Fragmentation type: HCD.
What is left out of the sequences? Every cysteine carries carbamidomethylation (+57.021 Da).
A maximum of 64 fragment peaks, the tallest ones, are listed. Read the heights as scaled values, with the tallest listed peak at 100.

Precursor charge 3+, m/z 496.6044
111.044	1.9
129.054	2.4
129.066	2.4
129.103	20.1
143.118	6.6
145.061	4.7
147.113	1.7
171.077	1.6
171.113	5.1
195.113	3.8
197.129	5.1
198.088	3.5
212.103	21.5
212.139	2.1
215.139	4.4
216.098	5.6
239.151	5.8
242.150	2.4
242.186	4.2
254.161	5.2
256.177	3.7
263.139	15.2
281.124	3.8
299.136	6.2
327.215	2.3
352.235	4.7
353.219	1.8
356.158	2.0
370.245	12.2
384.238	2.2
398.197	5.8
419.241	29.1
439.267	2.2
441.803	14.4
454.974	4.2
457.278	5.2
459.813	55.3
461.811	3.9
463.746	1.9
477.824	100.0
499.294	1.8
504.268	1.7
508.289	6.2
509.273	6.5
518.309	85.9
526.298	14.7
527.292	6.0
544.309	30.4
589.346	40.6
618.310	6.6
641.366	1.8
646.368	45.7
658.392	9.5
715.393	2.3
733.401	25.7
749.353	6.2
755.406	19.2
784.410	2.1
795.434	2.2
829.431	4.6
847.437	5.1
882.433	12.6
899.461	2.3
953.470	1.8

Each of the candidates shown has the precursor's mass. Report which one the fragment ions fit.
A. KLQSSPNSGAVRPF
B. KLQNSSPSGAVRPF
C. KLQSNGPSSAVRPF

It is A, KLQSSPNSGAVRPF. Looking at matched b and y ions, we get 14 for A, 10 for B and 8 for C.

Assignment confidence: 99%
Peak labels: 129.066 (int GA) | 143.118 (int AV-28) | 145.061 (int SG) | 171.113 (int AV) | 198.088 (int QS-18) | 212.103 (int PN) | 216.098 (int QS) | 242.150 (int LQ) | 242.186 (b2) | 254.161 (int RP) | 256.177 (int VR) | 263.139 (y2) | 281.124 (int SPN-18) | 299.136 (int SPN) | 327.215 (int AVR) | 352.235 (b3-18) | 353.219 (b3-17) | 356.158 (int PNSG) | 370.245 (b3) | 384.238 (int GAVR) | 419.241 (y3) | 439.267 (b4-18) | 457.278 (b4) | 463.746 (y9-18^2) | 518.309 (y4) | 526.298 (b5-18) | 544.309 (b5) | 589.346 (y5) | 641.366 (b6) | 646.368 (y6) | 715.393 (y7-18) | 733.401 (y7) | 755.406 (b7) | 829.431 (y8-18) | 847.437 (y8) | 882.433 (b9-17) | 899.461 (b9) | 953.470 (b10-17)